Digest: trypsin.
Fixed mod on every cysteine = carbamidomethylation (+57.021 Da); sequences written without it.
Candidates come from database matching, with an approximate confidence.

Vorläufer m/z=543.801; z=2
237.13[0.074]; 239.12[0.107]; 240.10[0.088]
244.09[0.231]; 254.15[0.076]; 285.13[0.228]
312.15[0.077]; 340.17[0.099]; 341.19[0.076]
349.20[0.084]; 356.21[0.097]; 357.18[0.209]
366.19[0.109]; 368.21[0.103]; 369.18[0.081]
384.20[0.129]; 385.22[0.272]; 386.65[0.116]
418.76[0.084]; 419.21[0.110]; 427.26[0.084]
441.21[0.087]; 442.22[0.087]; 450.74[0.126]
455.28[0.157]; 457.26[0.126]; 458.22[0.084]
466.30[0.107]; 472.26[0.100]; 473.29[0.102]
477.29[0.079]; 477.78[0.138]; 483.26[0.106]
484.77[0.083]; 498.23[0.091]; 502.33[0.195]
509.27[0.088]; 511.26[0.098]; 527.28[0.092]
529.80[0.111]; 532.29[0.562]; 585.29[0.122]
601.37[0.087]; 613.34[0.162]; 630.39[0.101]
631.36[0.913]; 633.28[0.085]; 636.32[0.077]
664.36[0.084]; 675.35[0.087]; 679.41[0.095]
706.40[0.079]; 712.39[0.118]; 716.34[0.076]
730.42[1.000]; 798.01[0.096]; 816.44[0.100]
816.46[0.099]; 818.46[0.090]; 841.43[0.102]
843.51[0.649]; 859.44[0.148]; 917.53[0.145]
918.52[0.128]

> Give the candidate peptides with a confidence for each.
DQLVVFHTK, 99%

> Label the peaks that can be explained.
244.09 b2 | 285.13 int FH | 357.18 b3 | 384.20 int VFH | 385.22 y3 | 532.29 y4 | 613.34 y5-H2O | 631.36 y5 | 730.42 y6 | 843.51 y7

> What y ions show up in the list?
y3, y4, y5, y6 and y7.